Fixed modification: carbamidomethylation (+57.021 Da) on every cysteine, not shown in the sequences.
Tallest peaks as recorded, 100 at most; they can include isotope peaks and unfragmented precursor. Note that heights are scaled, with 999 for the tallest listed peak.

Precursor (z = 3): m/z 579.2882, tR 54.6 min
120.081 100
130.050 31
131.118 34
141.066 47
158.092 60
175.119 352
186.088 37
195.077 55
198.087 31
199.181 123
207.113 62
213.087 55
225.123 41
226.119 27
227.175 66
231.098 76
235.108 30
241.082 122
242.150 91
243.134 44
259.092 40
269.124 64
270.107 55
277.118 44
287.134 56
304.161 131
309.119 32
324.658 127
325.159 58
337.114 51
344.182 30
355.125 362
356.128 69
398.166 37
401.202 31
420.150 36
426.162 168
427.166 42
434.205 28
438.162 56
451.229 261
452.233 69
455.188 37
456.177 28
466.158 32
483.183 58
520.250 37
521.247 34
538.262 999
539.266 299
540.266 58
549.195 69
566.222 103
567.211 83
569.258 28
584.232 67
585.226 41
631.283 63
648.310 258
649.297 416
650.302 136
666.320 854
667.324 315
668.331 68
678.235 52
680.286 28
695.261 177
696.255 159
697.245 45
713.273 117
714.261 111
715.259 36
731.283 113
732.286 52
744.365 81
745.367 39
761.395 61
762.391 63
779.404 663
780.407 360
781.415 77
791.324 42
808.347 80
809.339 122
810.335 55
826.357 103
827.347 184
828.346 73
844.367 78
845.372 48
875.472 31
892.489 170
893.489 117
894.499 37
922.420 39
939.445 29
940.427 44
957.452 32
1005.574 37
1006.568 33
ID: EENAGTELLLQSFER (confidence 0.99)
Mods: none
Mass error: +0.2 ppm
Intensity explained: 81%
Cleavages seen: 9 of 14
Protein match: Protein-lysine N-methyltransferase EEF2KMT (EEF2KMT, Q96G04)
Protein positions: 4-18
Neutral mass: 1734.843 Da
Explained peaks:
175.119	y1
304.161	y2
451.229	y3
226.119	y3²⁺
538.262	y4
666.320	y5
779.404	y6
892.489	y7
1005.574	y8
259.092	b2
731.283	b7
844.367	b8
957.452	b9
158.092	y1-NH3
287.134	y2-NH3
434.205	y3-NH3
520.250	y4-H2O
648.310	y5-H2O
649.297	y5-NH3
324.658	y5-H2O²⁺
761.395	y6-H2O
241.082	b2-H2O
355.125	b3-H2O
426.162	b4-H2O
483.183	b5-H2O
584.232	b6-H2O
713.273	b7-H2O
714.261	b7-NH3
826.357	b8-H2O
827.347	b8-NH3
939.445	b9-H2O
940.427	b9-NH3
231.098	a2
186.088	internal-NA
199.181	internal-LL-CO
207.113	internal-SF-CO
225.123	internal-EL-H2O
227.175	internal-LL
235.108	internal-SF
242.150	internal-LQ
243.134	internal-EL
277.118	internal-FE
344.182	internal-TEL
401.202	internal-GTEL
120.081	immonium F
325.159	y5-H2O²⁺ iso1
356.128	b3-H2O iso1
427.166	b4-H2O iso1
452.233	y3 iso1
539.266	y4 iso1
540.266	y4 iso2
650.302	y5-NH3 iso1
667.324	y5 iso1
668.331	y5 iso2
715.259	b7-NH3 iso1
732.286	b7 iso1
780.407	y6 iso1
781.415	y6 iso2
828.346	b8-NH3 iso1
845.372	b8 iso1
893.489	y7 iso1
894.499	y7 iso2
1006.568	y8 iso1

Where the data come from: The sample material stems from Homo sapiens. MS/MS fragmentation: HCD.